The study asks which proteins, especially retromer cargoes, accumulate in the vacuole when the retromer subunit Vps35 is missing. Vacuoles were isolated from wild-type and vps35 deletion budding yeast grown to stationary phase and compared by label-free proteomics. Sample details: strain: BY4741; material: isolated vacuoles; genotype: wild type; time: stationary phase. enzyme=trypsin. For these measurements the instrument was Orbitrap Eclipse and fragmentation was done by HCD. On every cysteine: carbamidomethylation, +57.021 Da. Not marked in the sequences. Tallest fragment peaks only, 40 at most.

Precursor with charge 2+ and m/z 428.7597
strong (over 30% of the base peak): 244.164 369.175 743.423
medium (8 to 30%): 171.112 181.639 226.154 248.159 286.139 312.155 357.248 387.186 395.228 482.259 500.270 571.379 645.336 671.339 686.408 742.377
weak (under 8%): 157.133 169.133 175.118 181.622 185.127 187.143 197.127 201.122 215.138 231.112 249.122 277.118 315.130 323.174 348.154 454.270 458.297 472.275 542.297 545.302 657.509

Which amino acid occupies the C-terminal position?
K, lysine.

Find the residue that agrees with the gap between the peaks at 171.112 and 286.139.
The gap amounts to 115.027; the matching residue is aspartate (D) at residue mass 115.027.

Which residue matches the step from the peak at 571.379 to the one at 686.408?
With a residue mass of 115.027, aspartate (D) matches the gap of 115.029.

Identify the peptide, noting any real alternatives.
{"IGDLTIPK": 0.99}

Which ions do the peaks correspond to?
244.164 -> y2, 743.423 -> y7, 387.186 -> GDLT internal, 482.259 -> b5-H2O, 686.408 -> y6, 571.379 -> y5, 286.139 -> b3, 171.112 -> b2, 226.154 -> y2-H2O, 357.248 -> y3, 500.270 -> b5, 458.297 -> y4, 197.127 -> LT-H2O internal, 215.138 -> LT internal, 187.143 -> LT-CO internal, 472.275 -> a5

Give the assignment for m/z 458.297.
At m/z 458.297: y4, corresponding to the last 4 residues (TIPK), charge 1+.